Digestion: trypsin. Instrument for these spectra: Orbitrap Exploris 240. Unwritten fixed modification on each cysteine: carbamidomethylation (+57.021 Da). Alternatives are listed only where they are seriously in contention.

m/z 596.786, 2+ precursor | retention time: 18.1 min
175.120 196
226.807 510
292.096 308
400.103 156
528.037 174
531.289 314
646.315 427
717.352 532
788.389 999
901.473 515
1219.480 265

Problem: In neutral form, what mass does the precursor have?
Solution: 1191.557 Da, where the mass equals 2 times (m/z − 1.00728).

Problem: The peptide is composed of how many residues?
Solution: Number of residues: 12.

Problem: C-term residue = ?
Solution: R (arginine).

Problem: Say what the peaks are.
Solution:
175.120 y1 +R
531.289 y5
646.315 y6 +D
717.352 y7 +A
788.389 y8 +A
901.473 y9 +L
292.096 b3 +SGM(+15.99)

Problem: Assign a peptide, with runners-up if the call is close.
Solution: SGM(+15.99)LAADAVADR
Assignment confidence: high

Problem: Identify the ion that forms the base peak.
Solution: The signal at m/z 788.389 is annotated y8: the last 8 residues (AADAVADR), charge 1+.

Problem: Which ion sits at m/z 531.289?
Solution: The ion y5 accounts for m/z 531.289: the last 5 residues (AVADR), charge 1+.

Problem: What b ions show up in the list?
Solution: b3.

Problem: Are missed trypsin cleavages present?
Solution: None present.